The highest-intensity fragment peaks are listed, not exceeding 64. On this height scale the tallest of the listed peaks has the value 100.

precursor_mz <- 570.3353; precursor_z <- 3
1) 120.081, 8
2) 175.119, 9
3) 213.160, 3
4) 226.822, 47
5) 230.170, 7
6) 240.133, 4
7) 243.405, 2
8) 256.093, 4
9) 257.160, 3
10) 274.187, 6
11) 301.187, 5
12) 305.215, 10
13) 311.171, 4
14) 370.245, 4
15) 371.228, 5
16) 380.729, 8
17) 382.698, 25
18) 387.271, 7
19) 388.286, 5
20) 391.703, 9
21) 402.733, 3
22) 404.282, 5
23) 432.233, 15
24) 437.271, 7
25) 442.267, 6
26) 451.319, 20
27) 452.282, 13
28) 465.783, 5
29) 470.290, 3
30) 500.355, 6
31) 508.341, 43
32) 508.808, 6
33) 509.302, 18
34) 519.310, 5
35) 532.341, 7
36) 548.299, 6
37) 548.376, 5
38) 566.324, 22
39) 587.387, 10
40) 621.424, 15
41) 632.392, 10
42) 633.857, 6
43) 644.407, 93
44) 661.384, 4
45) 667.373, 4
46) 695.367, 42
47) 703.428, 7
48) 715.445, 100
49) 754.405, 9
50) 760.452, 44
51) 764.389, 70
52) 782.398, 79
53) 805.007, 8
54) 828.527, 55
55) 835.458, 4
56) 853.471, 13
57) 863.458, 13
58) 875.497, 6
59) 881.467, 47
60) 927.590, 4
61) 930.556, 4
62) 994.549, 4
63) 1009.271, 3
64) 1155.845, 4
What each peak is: 175.119 is y1, 274.187 is y2, 387.271 is y3, 500.355 is y4, 587.387 is y5, 644.407 is y6, 715.445 is y7, 828.527 is y8, 927.590 is y9, 452.282 is b1, 509.302 is b2, 566.324 is b3, 695.367 is b4, 782.398 is b5, 881.467 is b6, 994.549 is b7, 257.160 is y2-NH3, 370.245 is y3-NH3, 764.389 is b5-H2O, 863.458 is b6-H2O, 667.373 is a4, 754.405 is a5, 853.471 is a6, 213.160 is internal-VL, 371.228 is internal-SVLA, 120.081 is F immonium, 305.215 is tag ion
Best candidate: (+304.21)-FGGESVLAGSIIVR
Estimated confidence: high, 99%
Alternatives: none close
Formula: C71[13C]7H130N18[15N]2O22 | Mass error: -0.2 ppm | Share of listed intensity explained: 64% | Backbone bonds with an ion: 13 of 13 | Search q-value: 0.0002 | Order taken from the database: none

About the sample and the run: Digestion enzyme: trypsin. Note that the instrument was Orbitrap Fusion Lumos.